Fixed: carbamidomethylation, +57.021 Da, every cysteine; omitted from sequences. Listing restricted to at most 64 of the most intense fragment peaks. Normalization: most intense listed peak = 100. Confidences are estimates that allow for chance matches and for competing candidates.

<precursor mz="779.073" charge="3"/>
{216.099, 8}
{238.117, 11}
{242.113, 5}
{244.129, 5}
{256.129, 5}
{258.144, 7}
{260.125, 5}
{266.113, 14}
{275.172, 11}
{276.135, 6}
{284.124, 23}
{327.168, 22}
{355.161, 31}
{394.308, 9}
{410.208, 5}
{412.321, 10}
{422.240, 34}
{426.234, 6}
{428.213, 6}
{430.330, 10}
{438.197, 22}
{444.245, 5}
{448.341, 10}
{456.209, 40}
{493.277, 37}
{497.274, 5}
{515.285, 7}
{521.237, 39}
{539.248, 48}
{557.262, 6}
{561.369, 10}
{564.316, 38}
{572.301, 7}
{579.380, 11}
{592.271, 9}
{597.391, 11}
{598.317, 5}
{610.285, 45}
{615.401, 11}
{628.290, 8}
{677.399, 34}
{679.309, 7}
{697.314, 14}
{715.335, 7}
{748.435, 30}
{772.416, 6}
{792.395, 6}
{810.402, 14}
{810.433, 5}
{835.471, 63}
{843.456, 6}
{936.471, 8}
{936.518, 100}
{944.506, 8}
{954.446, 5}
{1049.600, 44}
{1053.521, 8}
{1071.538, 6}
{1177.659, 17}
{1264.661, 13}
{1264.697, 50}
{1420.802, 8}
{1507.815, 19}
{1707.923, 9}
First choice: (pyro)-QTAATTASLSGVSQLTSALAAFQK
Est. probability: 0.99
Modifications: cyclisation to pyroglutamate on the N-terminus; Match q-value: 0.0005; From protein: Flagellar hook-associated protein 2 (CFBP3840_01805, A0A2K4WSI1); Residues: 39-62; Organism: Pseudomonas syringae; Precursor neutral mass: 2334.197 Da
Matched peaks:
{216.099, 8} <int(SQ)>
{238.117, 11} <?>
{242.113, 5} <int(TAS-H2O)>
{244.129, 5} <int(TAA)>
{256.129, 5} <a(3)+>
{258.144, 7} <y(2)-NH3+>
{260.125, 5} <int(TAS)>
{266.113, 14} <b(3)-H2O+>
{275.172, 11} <y(2)+>
{276.135, 6} <int(FQ)>
{284.124, 23} <b(3)+>
{327.168, 22} <a(4)+>
{355.161, 31} <b(4)+>
{394.308, 9} <?>
{410.208, 5} <?>
{412.321, 10} <?>
{422.240, 34} <y(3)+>
{426.234, 6} <?>
{428.213, 6} <a(5)+>
{430.330, 10} <?>
{438.197, 22} <b(5)-H2O+>
{444.245, 5} <?>
{448.341, 10} <?>
{456.209, 40} <b(5)+>
{493.277, 37} <y(4)+>
{497.274, 5} <?>
{515.285, 7} <?>
{521.237, 39} <?>
{539.248, 48} <b(6)-H2O+>
{557.262, 6} <b(6)+>
{561.369, 10} <?>
{564.316, 38} <y(5)+>
{572.301, 7} <?>
{579.380, 11} <?>
{592.271, 9} <?>
{597.391, 11} <?>
{598.317, 5} <?>
{610.285, 45} <b(7)-H2O+>
{615.401, 11} <?>
{628.290, 8} <b(7)+>
{677.399, 34} <y(6)+>
{679.309, 7} <?>
{697.314, 14} <b(8)-H2O+>
{715.335, 7} <b(8)+>
{748.435, 30} <y(7)+>
{772.416, 6} <?>
{792.395, 6} <?>
{810.402, 14} <b(9)-H2O+>
{810.433, 5} <?>
{835.471, 63} <y(8)+>
{843.456, 6} <?>
{936.471, 8} <?>
{936.518, 100} <y(9)+>
{944.506, 8} <?>
{954.446, 5} <b(11)-H2O+>
{1049.600, 44} <y(10)+>
{1053.521, 8} <b(12)-H2O+>
{1071.538, 6} <b(12)+>
{1177.659, 17} <y(11)+>
{1264.661, 13} <?>
{1264.697, 50} <y(12)+>
{1420.802, 8} <?>
{1507.815, 19} <y(15)+>
{1707.923, 9} <y(17)+>

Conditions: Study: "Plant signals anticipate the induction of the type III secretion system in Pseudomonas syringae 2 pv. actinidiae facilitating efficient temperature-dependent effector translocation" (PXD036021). The biological source of the sample is Pseudomonas syringae. Recorded for this sample: material: culture supernatant (secretome); medium: hrp-inducing minimal medium (HIM). The digestion used trypsin. The instrument in this experiment was TripleTOF 5600.